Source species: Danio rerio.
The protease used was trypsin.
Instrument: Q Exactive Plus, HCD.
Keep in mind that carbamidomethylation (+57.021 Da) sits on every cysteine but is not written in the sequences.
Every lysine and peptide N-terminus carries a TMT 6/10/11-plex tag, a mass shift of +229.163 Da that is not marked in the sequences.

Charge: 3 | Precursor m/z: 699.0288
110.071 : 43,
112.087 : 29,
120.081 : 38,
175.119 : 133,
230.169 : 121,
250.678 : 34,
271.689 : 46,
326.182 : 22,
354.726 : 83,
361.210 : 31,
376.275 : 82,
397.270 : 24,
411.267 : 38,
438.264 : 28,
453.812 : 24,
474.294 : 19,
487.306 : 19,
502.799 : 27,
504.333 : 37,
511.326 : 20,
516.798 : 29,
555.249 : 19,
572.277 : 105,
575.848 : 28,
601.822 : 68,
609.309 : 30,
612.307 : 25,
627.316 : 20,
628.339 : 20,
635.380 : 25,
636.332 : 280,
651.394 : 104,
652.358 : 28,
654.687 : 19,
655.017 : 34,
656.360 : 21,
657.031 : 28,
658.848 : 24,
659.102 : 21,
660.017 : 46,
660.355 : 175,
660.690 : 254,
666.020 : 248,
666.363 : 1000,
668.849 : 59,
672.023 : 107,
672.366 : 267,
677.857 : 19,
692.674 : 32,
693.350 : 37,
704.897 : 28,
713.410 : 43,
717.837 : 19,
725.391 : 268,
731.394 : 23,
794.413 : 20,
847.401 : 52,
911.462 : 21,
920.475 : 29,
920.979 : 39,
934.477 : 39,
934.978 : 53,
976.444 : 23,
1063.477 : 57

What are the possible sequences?
RRPS[Phospho]LLSEFQPGNER, probability 99%

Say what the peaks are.
175.119 = y(1) +R | 572.277 = y(5) | 847.401 = y(7) +FQ | 976.444 = y(8) +E | 1063.477 = y(9) +S | 271.689 = b(2)^2+ +RR | 516.798 = b(6)^2+ | 555.249 = y(5)-17 | 354.726 = b(4)-98^2+ | 411.267 = b(5)-98^2+ | 511.326 = b(7)-98^2+ | 575.848 = b(8)-98^2+ | 713.410 = b(10)-98^2+ | 666.363 = precursor-98^3+ | 693.350 = precursor-17^3+ | 112.087 = imm. R-17 | 120.081 = imm. F | 230.169 = intact tag